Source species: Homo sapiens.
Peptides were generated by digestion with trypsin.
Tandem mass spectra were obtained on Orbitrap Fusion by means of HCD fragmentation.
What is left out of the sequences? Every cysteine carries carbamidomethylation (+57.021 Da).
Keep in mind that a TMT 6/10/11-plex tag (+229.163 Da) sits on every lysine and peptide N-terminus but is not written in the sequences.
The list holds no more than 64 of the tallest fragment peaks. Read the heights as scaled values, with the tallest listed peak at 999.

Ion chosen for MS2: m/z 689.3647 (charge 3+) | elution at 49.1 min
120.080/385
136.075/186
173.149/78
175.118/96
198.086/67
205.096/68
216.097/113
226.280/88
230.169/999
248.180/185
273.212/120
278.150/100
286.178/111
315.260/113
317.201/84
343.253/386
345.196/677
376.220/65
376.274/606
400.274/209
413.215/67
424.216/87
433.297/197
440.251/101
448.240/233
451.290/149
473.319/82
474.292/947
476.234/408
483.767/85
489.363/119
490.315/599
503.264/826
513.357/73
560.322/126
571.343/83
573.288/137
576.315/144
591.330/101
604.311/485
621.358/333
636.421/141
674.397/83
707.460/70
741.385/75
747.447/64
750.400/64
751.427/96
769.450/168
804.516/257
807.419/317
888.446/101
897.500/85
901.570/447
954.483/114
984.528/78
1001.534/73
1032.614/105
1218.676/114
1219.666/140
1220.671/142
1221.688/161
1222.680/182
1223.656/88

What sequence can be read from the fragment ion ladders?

The precursor ion at m/z 689.3647 carries charge 3+, so its neutral mass is 2065.072 Da.

We read the y series from the C-terminus, starting from water plus a proton (19.018):
y1 376.274: +357.256 = K(+229.16)
y2 433.297: +57.023 = G
y3 490.315: +57.018 = G
y4 621.358: +131.043 = M
y5 750.400: +129.042 = E
y6 807.419: +57.019 = G
y7 954.483: +147.064 = F
Subtract the last y ion from the whole peptide (MH+): 1111.60 = unidentified residues

Beginning at a proton (1.007), read the b ions from the N-terminus:
b1 343.253: +342.246 = L/I with the terminal +229.16
b2 474.292: +131.039 = M
b3 571.343: +97.051 = P
b5 769.450: +198.107 = a gap that may be P + T (this step gives no order)
b6 897.500: +128.050 = Q
b7 984.528: +87.028 = S

b 984.528 plus y 954.483 differs from the neutral mass plus two protons by 128.08 = Q

So far the sequence reads LMP{198.107}QSQFGEMGGK, with masses in place of the unread parts. Read L as L or I.

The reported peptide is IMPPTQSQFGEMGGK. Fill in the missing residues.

Gap 198.107 -> PT (198.100)
Its calculated mass is 2065.074 Da, and the precursor gives 2065.072.

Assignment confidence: very strong, 99%
Fragment assignments:
tag ion: 230.17
b(2): 474.29
y(1): 376.27
y(3): 490.32
b(1): 343.25
immonium F: 120.08
y(4): 621.36
y(6): 807.42
y(2): 433.30
b(5): 769.45
y(7): 954.48
a(1): 315.26
b(5)-H2O: 751.43
internal PPTQ: 424.22
b(6): 897.50
b(3): 571.34
b(7): 984.53
y(5): 750.40